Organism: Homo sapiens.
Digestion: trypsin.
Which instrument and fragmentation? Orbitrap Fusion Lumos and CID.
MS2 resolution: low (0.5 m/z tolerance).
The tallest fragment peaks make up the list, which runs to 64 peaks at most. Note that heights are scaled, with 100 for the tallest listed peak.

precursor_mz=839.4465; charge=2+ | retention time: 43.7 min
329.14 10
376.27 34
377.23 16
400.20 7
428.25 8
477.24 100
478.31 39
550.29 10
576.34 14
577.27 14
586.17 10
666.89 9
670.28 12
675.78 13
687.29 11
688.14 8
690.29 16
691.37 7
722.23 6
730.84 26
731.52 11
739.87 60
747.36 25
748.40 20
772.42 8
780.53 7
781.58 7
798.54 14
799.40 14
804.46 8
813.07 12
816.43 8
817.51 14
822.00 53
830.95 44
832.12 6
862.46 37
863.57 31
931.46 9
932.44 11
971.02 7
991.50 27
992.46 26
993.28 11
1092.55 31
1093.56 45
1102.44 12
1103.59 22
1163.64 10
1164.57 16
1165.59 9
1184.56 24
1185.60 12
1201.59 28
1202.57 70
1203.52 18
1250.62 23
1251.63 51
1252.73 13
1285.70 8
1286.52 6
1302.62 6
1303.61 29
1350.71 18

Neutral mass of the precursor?
1676.878 Da, where the mass equals 2 times (m/z − 1.00728).

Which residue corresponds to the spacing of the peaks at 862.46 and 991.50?
gap=129.04; residue=glutamate (E); residue mass=129.04

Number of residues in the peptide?
The peptide has 14 residues.

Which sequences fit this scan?
TVQVSATEDGNVTK[TMT6plex]
Chance of being right: 99%

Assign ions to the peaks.
y1 = 376.27; y2 = 477.24; y3 = 576.34; y4 = 690.29; y5 = 747.36; y6 = 862.46; y7 = 991.50; y8 = 1092.55; y9 = 1163.64; y10 = 1250.62; y12++ = 739.87; b3 = 329.14; b4 = 428.25; b6 = 586.17; b7 = 687.29; b8 = 816.43; b9 = 931.46; b11 = 1102.44; b12 = 1201.59; b13 = 1302.62; b7-NH3 = 670.28; b8-NH3 = 799.40; b12-NH3 = 1184.56; a4 = 400.20; y2 isotope = 478.31; y4 isotope = 691.37; b12-NH3 isotope = 1185.60

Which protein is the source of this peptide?
Gasdermin-E (GSDME, O60443), residues 190 to 203.